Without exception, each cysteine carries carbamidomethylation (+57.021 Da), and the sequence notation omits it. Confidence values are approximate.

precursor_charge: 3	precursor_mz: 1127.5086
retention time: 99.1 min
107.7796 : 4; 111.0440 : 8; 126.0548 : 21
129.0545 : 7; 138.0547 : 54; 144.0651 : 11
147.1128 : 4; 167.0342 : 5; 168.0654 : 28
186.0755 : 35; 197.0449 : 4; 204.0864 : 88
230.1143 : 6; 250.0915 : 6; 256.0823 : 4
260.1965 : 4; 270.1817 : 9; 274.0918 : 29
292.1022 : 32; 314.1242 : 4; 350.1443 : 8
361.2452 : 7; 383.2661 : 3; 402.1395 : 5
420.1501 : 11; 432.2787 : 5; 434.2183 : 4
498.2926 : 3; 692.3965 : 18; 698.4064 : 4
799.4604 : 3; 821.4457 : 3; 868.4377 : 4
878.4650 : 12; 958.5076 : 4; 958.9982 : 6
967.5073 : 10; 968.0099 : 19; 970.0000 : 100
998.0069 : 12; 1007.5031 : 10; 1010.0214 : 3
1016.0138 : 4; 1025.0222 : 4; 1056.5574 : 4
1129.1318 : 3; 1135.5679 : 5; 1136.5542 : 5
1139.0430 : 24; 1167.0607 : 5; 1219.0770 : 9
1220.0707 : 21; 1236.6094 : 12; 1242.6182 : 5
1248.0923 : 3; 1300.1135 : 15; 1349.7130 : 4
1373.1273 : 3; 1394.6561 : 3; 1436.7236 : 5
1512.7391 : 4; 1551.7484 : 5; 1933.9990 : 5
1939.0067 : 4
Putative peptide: no reliable match
Neutral mass: 3379.504 Da

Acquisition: Digestion: trypsin. Instrument used: Orbitrap Exploris 480. Fragmentation used: HCD.